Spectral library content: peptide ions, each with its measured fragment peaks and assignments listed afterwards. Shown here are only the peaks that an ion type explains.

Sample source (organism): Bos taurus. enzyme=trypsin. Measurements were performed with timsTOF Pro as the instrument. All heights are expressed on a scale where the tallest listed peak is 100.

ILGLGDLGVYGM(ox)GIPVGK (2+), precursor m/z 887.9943
369.284|3 a(4)+
397.284|4 b(4)+
400.253|100 y(4)+
569.329|16 b(6)+
570.358|11 y(6)+
654.416|7 a(7)+
682.414|10 b(7)+
689.851|3 y(14)++
711.431|3 a(8)+
739.424|10 b(8)+
774.410|32 y(8)+
774.902|12 y(16)++
810.501|7 a(9)+
838.508|6 b(9)+
937.477|26 y(9)+
1001.553|9 b(10)+
1029.573|8 y(11)-CH4SO+
1375.731|14 b(14)+
1548.812|8 y(16)+
1661.866|8 y(17)+
1774.971|50 precursor+
Est. probability: 99%

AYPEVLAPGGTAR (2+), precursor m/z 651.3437
227.104|5 internal PE
326.169|19 internal PEV
461.248|13 y(5)+
510.290|17 internal PEVLA
558.296|92 y(6)+
560.268|9 b(5)+
629.337|86 y(7)+
742.415|84 y(8)+
744.396|8 b(7)+
841.486|44 y(9)+
970.529|16 y(10)+
1067.578|100 y(11)+
Est. probability: 99%

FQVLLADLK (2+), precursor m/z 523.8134
213.159|13 internal VL
276.133|6 b(2)+
375.226|7 y(3)+
397.281|4 internal VLLA
441.273|14 y(8)-H2O++
446.255|23 y(4)+
488.289|3 b(4)+
515.296|6 precursor-NH3++
559.345|31 y(5)+
672.425|53 y(6)+
771.492|100 y(7)+
882.530|31 y(8)-NH3+
Est. probability: 99%

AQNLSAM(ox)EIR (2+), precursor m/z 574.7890
200.102|16 b(2)+
399.231|17 y(3)-H2O+
427.224|23 b(4)+
435.154|13 internal SAM(ox)E
514.252|10 b(5)+
564.277|28 y(4)+
567.283|17 b(6)-H2O+
635.314|15 y(5)+
722.351|72 y(6)+
771.430|21 y(7)-CH4SO+
835.431|18 y(7)+
885.471|100 y(8)-CH4SO+
949.474|55 y(8)+
Est. probability: 99%

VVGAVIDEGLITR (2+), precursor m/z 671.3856
256.163|11 b(3)+
299.204|21 a(4)+
327.197|37 b(4)+
389.249|7 y(3)+
398.276|5 a(5)+
426.269|15 b(5)+
559.347|19 y(5)+
654.374|6 b(7)+
688.394|37 y(6)+
803.420|58 y(7)+
916.501|85 y(8)+
1015.568|51 y(9)+
1143.628|100 y(11)+
Est. probability: 99%